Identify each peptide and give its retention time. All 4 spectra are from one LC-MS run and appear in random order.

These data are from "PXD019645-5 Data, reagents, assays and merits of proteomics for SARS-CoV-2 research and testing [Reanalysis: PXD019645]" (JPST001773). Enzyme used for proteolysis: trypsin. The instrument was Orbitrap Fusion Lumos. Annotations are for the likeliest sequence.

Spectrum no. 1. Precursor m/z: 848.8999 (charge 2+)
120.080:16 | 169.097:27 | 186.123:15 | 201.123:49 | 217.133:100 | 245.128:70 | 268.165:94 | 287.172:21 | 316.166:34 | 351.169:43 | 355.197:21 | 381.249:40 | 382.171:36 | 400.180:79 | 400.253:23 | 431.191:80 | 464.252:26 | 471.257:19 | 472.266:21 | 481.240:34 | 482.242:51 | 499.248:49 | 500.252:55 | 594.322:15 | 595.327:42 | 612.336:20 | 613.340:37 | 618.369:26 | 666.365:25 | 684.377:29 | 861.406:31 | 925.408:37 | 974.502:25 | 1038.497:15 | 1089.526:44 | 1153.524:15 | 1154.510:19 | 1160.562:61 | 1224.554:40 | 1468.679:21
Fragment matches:
351.17	y3 +GM[+15.9949]K
464.25	y4 +I
925.41	y8
1038.50	y9 +L
1153.52	y10 +D
1224.55	y11 +A
1468.68	y13 +PF
287.17	y3-CH4SO
400.25	y4-CH4SO
974.50	y9-CH4SO
1089.53	y10-CH4SO
1160.56	y11-CH4SO
201.12	a2
120.08	imm(F)
Potential peptides:
- EVPFADLSNMEIGM[+15.9949]K (confidence 0.99)
Retention time: 13.7 min

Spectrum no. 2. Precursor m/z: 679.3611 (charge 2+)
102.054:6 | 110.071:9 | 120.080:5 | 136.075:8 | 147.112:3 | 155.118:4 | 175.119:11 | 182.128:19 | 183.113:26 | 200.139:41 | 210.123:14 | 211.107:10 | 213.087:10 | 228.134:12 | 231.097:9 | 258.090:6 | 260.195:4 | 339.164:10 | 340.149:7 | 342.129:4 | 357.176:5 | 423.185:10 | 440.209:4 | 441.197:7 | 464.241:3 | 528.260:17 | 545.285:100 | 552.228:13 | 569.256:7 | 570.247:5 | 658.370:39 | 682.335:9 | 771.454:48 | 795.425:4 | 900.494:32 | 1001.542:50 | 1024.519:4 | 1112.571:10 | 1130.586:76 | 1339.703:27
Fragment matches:
175.12	y1 +R
545.29	y4 +PC[+57.0215]L
658.37	y5 +L
771.45	y6 +L
900.49	y7 +E
1001.54	y8 +T
1130.59	y9 +E
228.13	b2 +QV
357.18	b3 +E
528.26	y4-NH3
1112.57	y9-H2O
210.12	b2-H2O
211.11	b2-NH3
339.16	b3-H2O
340.15	b3-NH3
440.21	b4-H2O
441.20	b4-NH3
569.26	b5-H2O
682.34	b6-H2O
795.43	b7-H2O
200.14	a2
213.09	int(ET-H2O)
231.10	int(ET)
258.09	int(PC[+57.0215])
102.05	imm(E)
Potential peptides:
- QVETELLPC[+57.0215]LR (confidence 0.99)
Retention time: 11.8 min

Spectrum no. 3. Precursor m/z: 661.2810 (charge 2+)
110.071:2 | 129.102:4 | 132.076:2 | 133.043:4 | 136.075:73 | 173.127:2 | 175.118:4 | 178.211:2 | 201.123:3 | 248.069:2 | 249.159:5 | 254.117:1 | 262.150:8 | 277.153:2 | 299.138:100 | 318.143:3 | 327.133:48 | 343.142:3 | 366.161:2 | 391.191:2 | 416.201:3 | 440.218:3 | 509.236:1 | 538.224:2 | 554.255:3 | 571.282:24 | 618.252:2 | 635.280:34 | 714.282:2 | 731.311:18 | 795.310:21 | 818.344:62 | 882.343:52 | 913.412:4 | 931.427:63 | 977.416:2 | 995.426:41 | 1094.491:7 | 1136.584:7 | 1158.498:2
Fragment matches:
175.12	y1 +R
262.15	y2 +S
391.19	y3 +E
538.22	y4 +M[+15.9949]
635.28	y5 +P
318.14	y5++
795.31	y6 +C[+57.0215]
882.34	y7 +S
995.43	y8 +L
1158.50	y9 +Y
327.13	b2 +YY
440.22	b3 +L
571.28	y5-CH4SO
618.25	y5-NH3
731.31	y6-CH4SO
818.34	y7-CH4SO
931.43	y8-CH4SO
977.42	y8-H2O
1094.49	y9-CH4SO
509.24	b4-H2O
299.14	a2
173.13	int(LS-CO)
201.12	int(LS)
248.07	int(SC[+57.0215])
249.16	int(YL-CO)
277.15	int(YL)
133.04	imm(C(cam))
136.08	imm(Y)
Potential peptides:
- YYLSC[+57.0215]PM[+15.9949]ESR (confidence 0.99)
Retention time: 6.7 min

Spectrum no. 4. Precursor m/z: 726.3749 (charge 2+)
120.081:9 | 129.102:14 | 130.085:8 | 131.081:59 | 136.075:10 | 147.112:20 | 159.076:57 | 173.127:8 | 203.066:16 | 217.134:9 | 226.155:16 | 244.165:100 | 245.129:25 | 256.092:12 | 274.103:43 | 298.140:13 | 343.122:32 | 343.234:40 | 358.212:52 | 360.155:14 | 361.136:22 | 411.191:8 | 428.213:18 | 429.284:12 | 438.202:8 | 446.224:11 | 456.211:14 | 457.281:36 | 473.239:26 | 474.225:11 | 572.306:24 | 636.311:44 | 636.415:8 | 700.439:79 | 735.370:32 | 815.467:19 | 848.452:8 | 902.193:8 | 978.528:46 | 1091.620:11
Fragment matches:
147.11	y1 +K
244.17	y2 +P
343.23	y3 +V
700.44	y6 +PFI
815.47	y7 +D
978.53	y8 +Y
1091.62	y9 +L
159.08	b2 +SA
274.10	b3 +D
361.14	b4 +S
474.23	b5 +L
129.10	y1-H2O
130.09	y1-NH3
226.16	y2-H2O
256.09	b3-H2O
343.12	b4-H2O
456.21	b5-H2O
131.08	a2
446.22	a5
203.07	int(DS)
217.13	int(PF-CO)
245.13	int(PF)
358.21	int(PFI)
360.16	int(DPF)
457.28	int(PFIV)
473.24	int(DPFI)
120.08	imm(F)
136.08	imm(Y)
Potential peptides:
- SADSLYDPFIVPK (confidence 0.99)
Retention time: 13.5 min